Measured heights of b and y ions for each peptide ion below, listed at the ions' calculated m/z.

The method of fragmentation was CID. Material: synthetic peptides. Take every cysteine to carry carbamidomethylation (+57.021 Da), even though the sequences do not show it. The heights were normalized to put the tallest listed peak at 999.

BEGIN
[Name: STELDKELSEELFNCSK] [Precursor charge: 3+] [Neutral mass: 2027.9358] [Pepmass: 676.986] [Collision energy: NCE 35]
idx | MZ | Relative intensity | Ion
:--- | :--- | :--- | :---
1 | 234.1448 | 20 | y2
2 | 318.1296 | 20 | b3
3 | 328.1471 | 10 | y5 2+
4 | 384.6891 | 40 | y6 2+
5 | 394.1755 | 80 | y3
6 | 431.2137 | 30 | b4
7 | 449.2104 | 30 | y7 2+
8 | 458.7347 | 30 | b8 2+
9 | 502.2508 | 30 | b9 2+
10 | 508.2184 | 330 | y4
11 | 513.7317 | 40 | y8 2+
12 | 546.2406 | 70 | b5
13 | 557.2477 | 40 | y9 2+
14 | 566.7720 | 100 | b10 2+
15 | 613.7897 | 50 | y10 2+
16 | 631.2933 | 619 | b11 2+
17 | 655.2868 | 999 | y5
18 | 687.8354 | 260 | b12 2+
19 | 742.3585 | 20 | y12 2+
20 | 761.3696 | 280 | b13 2+
21 | 768.3709 | 240 | y6
22 | 799.8719 | 90 | y13 2+
23 | 803.3781 | 50 | b7
24 | 818.3911 | 110 | b14 2+
25 | 856.4140 | 110 | y14 2+
26 | 897.4135 | 140 | y7
27 | 898.4064 | 180 | b15 2+
28 | 916.4622 | 130 | b8
29 | 920.9353 | 210 | y15 2+
30 | 941.9224 | 120 | b16 2+
31 | 971.4592 | 10 | y16 2+
32 | 1003.4942 | 60 | b9
33 | 1026.4561 | 20 | y8
34 | 1113.4882 | 30 | y9
35 | 1132.5369 | 40 | b10
36 | 1261.5795 | 110 | b11
37 | 1374.6635 | 20 | b12
END

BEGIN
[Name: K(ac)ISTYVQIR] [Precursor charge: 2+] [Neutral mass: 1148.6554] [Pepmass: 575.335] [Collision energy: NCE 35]
idx | MZ | Relative intensity | Ion
:--- | :--- | :--- | :---
1 | 175.1190 | 20 | y1
2 | 284.1969 | 230 | b2
3 | 288.2030 | 50 | y2
4 | 371.2289 | 90 | b3
5 | 416.2616 | 110 | y3
6 | 472.2766 | 20 | b4
7 | 515.3300 | 130 | y4
8 | 635.3399 | 30 | b5
9 | 678.3933 | 100 | y5
10 | 734.4083 | 40 | b6
11 | 779.4410 | 140 | y6
12 | 862.4669 | 30 | b7
13 | 866.4730 | 999 | y7
14 | 975.5510 | 40 | b8
15 | 979.5571 | 20 | y8
END

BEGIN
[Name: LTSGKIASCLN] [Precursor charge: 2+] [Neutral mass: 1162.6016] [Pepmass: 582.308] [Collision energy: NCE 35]
idx | MZ | Relative intensity | Ion
:--- | :--- | :--- | :---
1 | 215.1390 | 100 | b2
2 | 246.1448 | 110 | y2
3 | 359.1925 | 20 | b4
4 | 406.1755 | 100 | y3
5 | 431.7262 | 20 | y8 2+
6 | 459.7393 | 130 | b9 2+
7 | 475.2422 | 160 | y9 2+
8 | 487.2875 | 70 | b5
9 | 493.2075 | 579 | y4
10 | 516.2813 | 350 | b10 2+
11 | 525.7661 | 70 | y10 2+
12 | 564.2446 | 999 | y5
13 | 600.3715 | 110 | b6
14 | 671.4086 | 589 | b7
15 | 677.3287 | 100 | y6
16 | 758.4407 | 160 | b8
17 | 805.4236 | 30 | y7
18 | 862.4451 | 60 | y8
19 | 918.4713 | 220 | b9
20 | 949.4772 | 400 | y9
21 | 1031.5554 | 440 | b10
22 | 1050.5248 | 10 | y10
END